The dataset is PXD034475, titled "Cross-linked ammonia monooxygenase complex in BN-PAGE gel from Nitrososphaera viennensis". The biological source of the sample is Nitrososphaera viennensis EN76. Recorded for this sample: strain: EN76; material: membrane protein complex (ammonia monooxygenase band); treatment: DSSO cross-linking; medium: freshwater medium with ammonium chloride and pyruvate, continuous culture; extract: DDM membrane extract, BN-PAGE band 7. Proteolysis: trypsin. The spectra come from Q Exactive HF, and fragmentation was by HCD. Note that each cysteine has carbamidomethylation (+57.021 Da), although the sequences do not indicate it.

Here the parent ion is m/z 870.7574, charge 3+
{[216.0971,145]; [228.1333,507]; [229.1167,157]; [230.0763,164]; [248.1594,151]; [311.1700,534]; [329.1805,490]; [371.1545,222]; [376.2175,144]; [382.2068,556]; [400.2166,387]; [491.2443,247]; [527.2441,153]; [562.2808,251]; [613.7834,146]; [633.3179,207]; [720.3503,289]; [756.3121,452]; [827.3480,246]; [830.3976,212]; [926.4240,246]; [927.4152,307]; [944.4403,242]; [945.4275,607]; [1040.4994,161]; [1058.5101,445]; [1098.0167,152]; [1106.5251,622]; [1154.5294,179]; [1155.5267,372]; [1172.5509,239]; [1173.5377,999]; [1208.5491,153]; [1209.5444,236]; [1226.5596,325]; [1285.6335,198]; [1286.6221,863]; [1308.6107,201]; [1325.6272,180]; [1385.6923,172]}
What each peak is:
- 216.10: NT internal
- 228.13: b2
- 229.12: ID internal
- 230.08: ND internal
- 248.16: y2
- 311.17: b3-H2O
- 329.18: b3
- 371.15: PTGD internal
- 376.22: y3
- 382.21: b4-H2O
- 400.22: b4
- 491.24: y4
- 527.24: PTGDGV internal
- 562.28: y5
- 633.32: y6
- 830.40: y9
- 926.42: y10-H2O
- 927.42: y10-NH3
- 944.44: y10
- 1040.50: b11
- 1154.53: y12-H2O
- 1155.53: b12
- 1172.55: y12
- 1208.55: b13-H2O
- 1209.54: b13-NH3
- 1226.56: b13
- 1285.63: y13
- 1308.61: b14-NH3
- 1325.63: b14
Suggested sequence: INTAPTGDGVNDAVIDLNGAS(-h2o)AADQTK
ID confidence: very weak, 35%
Precursor neutral mass: 2609.250 Da